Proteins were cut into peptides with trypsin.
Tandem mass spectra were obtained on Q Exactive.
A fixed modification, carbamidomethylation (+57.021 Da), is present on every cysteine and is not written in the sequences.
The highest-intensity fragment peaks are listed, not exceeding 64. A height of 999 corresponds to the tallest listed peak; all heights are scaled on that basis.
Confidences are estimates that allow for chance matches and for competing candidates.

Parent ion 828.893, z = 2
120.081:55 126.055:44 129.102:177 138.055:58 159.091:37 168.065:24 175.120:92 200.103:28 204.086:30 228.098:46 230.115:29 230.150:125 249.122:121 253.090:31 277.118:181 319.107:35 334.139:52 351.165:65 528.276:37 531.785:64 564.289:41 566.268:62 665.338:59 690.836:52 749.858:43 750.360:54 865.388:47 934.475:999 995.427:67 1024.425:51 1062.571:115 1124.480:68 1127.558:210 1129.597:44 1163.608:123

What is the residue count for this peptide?
14 residues in total.

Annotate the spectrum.
y1+ +R	175.120
y4+ +NYN	566.268
y5+ +V	665.338
y8+ +PTA	934.475
y9+ +K	1062.571
y9++	531.785
y10+ +T	1163.608
y12++ +GC	690.836
b2+ +FE	277.118
b3+ +G	334.139
a2+	249.122
internal TK	230.150
internal GCT	319.107
immonium F	120.081

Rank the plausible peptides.
FEGCTKPTAVNYNR 99%

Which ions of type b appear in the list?
b2 and b3.

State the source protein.
Uncharacterized protein (PANT1444_LOCUS16437, A0A7S0F3D2), residues 566 to 579.

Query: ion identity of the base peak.
m/z 934.475 corresponds to y8+, i.e. the last 8 residues (PTAVNYNR), charge 1+.